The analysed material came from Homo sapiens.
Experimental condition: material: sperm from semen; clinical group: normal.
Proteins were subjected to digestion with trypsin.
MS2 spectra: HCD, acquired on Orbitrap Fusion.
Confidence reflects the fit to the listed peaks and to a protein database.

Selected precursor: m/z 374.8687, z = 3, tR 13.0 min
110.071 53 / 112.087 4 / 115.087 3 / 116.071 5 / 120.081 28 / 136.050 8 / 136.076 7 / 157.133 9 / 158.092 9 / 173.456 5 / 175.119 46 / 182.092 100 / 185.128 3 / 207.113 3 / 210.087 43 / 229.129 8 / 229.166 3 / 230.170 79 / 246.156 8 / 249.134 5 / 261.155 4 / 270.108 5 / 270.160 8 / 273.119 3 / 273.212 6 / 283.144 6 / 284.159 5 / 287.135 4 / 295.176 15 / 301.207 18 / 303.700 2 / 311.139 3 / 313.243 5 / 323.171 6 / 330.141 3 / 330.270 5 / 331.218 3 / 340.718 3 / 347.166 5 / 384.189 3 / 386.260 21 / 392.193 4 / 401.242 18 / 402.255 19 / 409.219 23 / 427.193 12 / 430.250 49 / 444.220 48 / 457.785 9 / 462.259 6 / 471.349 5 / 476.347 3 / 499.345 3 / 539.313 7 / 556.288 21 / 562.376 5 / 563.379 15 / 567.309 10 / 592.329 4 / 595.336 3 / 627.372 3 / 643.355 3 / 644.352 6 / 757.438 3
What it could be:
1. (tmt)-AEHFYAR	0.99
Modified residues: a TMT 6/10/11-plex tag on the N-terminus
Chemical formula: C49[13C]4H76N13[15N]O13
Theoretical neutral mass: 1121.5821 Da
Precursor mass error: +1.9 ppm
Share of listed intensity explained: 48%
Cleavages seen: 6 of 6
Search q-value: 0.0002
Protein: Stabilizer of axonemal microtubules 5 (SAXO5, Q8NA69)
Residues: 290-296
Measured neutral mass: 1121.584 Da
Order not fixed by the main ion series: none
Peak annotations: 175.119 = y1+, 246.156 = y2+, 409.219 = y3+, 556.288 = y4+, 301.207 = b1+, 430.250 = b2+, 567.309 = b3+, 284.159 = b3++, 158.092 = y1-NH3+, 229.129 = y2-NH3+, 392.193 = y3-NH3+, 273.212 = a1+, 402.255 = a2+, 539.313 = a3+, 110.071 = immonium H, 112.087 = immonium R-NH3, 120.081 = immonium F, 136.076 = immonium Y, 230.170 = whole tag